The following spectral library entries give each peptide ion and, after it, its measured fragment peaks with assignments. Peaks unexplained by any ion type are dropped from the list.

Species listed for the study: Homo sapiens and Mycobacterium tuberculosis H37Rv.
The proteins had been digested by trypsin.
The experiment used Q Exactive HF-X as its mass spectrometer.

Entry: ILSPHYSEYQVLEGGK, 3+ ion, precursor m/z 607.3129
101.071 | 16 = Q immonium
102.055 | 16 = E immonium
110.071 | 54 = H immonium
129.102 | 24 = y1-H2O
130.086 | 10 = y1-NH3
136.075 | 80 = Y immonium
147.112 | 20 = y1
199.180 | 100 = a2
201.123 | 15 = internal LS
204.134 | 14 = y2
207.123 | 10 = internal PH-CO
227.175 | 49 = b2
235.119 | 31 = internal PH
261.155 | 66 = y3
273.134 | 18 = internal HY-CO
292.128 | 9 = internal YQ
301.128 | 23 = internal HY
304.140 | 13 = internal SPH-H2O
322.151 | 12 = internal SPH
372.186 | 17 = y4-H2O
390.197 | 36 = y4
503.282 | 55 = y5
602.349 | 40 = y6
696.327 | 8 = y12-H2O 2+
696.827 | 11 = y12-NH3 2+
705.335 | 49 = y12 2+
705.838 | 55 = y12 2+ isotope
713.383 | 16 = y7-NH3
730.406 | 14 = y7
753.864 | 31 = y13 2+
845.421 | 8 = y15-NH3 2+
853.923 | 12 = y15 2+
893.478 | 10 = y8
927.460 | 9 = b8
1109.548 | 44 = y10
1272.602 | 40 = y11
1409.650 | 10 = y12
Chance of being right: 0.99

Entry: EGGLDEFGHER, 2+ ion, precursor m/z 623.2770
102.055 | 16 = a1
110.071 | 23 = H immonium
112.087 | 9 = R-NH3 immonium
120.081 | 13 = F immonium
169.061 | 24 = b2-H2O
175.119 | 49 = y1
187.072 | 10 = b2
228.135 | 8 = internal GGL
244.092 | 25 = b3
245.077 | 18 = internal DE
304.161 | 25 = y2
339.166 | 14 = b4-H2O
343.162 | 10 = internal GGLD
378.675 | 16 = y6-H2O 2+
441.220 | 9 = y3
445.192 | 9 = y7 2+
454.192 | 18 = b5-H2O
498.241 | 62 = y4
501.739 | 9 = y8 2+
558.756 | 22 = y10 2+
614.272 | 28 = precursor-H2O 2+
645.310 | 81 = y5
756.343 | 16 = y6-H2O
774.356 | 59 = y6
889.380 | 100 = y7
1116.502 | 9 = y10
Chance of being right: 0.99

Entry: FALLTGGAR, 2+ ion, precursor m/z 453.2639
120.081 | 100 = F immonium
158.093 | 11 = y1-NH3
175.119 | 37 = y1
191.117 | 46 = a2
219.112 | 59 = b2
332.197 | 13 = b3
360.199 | 16 = y4
444.219 | 9 = y5-NH3
461.246 | 78 = y5
574.327 | 52 = y6
687.414 | 63 = y7
758.450 | 22 = y8
Chance of being right: 0.99

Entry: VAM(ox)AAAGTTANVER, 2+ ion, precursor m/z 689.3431
171.113 | 15 = b2
175.119 | 28 = y1
290.118 | 25 = internal AM(ox)A
318.149 | 24 = b3
361.155 | 20 = internal AM(ox)AA
361.191 | 8 = a4
389.186 | 19 = b4
396.225 | 13 = b5-CH4SO
460.222 | 15 = b5
588.310 | 15 = y5
790.408 | 19 = y7
847.428 | 100 = y8
918.465 | 91 = y9
989.502 | 48 = y10
1060.535 | 56 = y11
Chance of being right: 0.99

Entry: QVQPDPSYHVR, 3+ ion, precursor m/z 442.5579
101.071 | 25 = a1
110.072 | 100 = H immonium
112.087 | 8 = R-NH3 immonium
136.076 | 41 = Y immonium
157.097 | 15 = internal PS-CO
158.093 | 28 = y1-NH3
175.119 | 35 = y1
185.092 | 23 = internal PS
200.140 | 17 = a2
210.124 | 15 = b2-H2O
211.108 | 17 = b2-NH3
213.087 | 20 = internal PD
228.134 | 12 = b2
237.136 | 10 = internal HV
257.162 | 9 = y2-NH3
274.187 | 13 = y2
338.183 | 18 = b3-H2O
379.701 | 62 = y6 2+
411.246 | 19 = y3
540.766 | 13 = y9-H2O 2+
550.263 | 25 = b5-H2O
574.310 | 27 = y4
661.341 | 31 = y5
758.394 | 68 = y6
873.420 | 11 = y7
Chance of being right: 0.99